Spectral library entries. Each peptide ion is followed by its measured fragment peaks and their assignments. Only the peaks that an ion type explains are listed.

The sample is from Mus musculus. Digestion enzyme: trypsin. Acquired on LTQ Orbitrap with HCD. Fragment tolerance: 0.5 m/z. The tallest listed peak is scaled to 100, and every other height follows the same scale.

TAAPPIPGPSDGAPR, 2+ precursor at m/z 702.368
173.13 13 b2
244.14 6 b3
400.16 9 y4
427.33 11 y9++
551.31 7 b6
580.85 100 y12++
699.42 6 y7
853.50 76 y9
854.42 17 y9 iso1
1004.43 8 b11
1061.52 14 b12
1062.47 8 b12 iso1
1063.52 22 y11
1064.47 10 y11 iso1
1160.69 9 y12
Estimated probability: 0.99